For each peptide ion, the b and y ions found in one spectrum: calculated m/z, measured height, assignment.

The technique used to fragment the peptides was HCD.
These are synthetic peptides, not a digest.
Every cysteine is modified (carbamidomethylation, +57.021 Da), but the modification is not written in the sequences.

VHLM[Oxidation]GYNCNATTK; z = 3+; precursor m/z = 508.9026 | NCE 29
```text
147.113 <49> <y1>
237.135 <28> <b2>
248.160 <25> <y2>
249.131 <8> <b4 2+>
277.641 <9> <b5 2+>
347.663 <10> <y6 2+>
349.208 <30> <y3>
350.219 <25> <b3>
359.173 <6> <b6 2+>
404.685 <10> <y7 2+>
416.195 <8> <b7 2+>
420.245 <35> <y4>
496.210 <9> <b8 2+>
497.254 <58> <b4>
534.288 <35> <y5>
554.276 <100> <b5>
588.750 <5> <b10 2+>
694.319 <56> <y6>
717.339 <37> <b6>
808.362 <57> <y7>
831.382 <17> <b7>
```

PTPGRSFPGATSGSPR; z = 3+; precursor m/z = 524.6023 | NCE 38
```text
175.119 <14> <y1>
199.108 <18> <b2>
255.145 <12> <b5 2+>
272.172 <6> <y2>
416.225 <7> <y4>
503.257 <9> <y5>
604.305 <7> <y6>
607.302 <3> <b13 2+>
638.823 <4> <y13 2+>
675.342 <3> <y7>
687.350 <100> <y14 2+>
699.344 <3> <b15 2+>
732.363 <7> <y8>
737.873 <13> <y15 2+>
743.383 <6> <b7>
829.416 <9> <y9>
976.485 <3> <y10>
1063.517 <4> <y11>
```

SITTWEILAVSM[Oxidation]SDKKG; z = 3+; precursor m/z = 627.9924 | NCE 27
```text
201.123 <50> <b2>
204.134 <11> <y2>
302.171 <10> <b3>
332.229 <12> <y3>
534.288 <9> <y5>
582.818 <9> <y11 2+>
647.340 <19> <y12 2+>
740.379 <45> <y13 2+>
768.356 <21> <y7>
790.903 <25> <y14 2+>
841.427 <100> <y15 2+>
867.424 <12> <y8>
938.461 <27> <y9>
1051.545 <28> <y10>
1164.629 <9> <y11>
```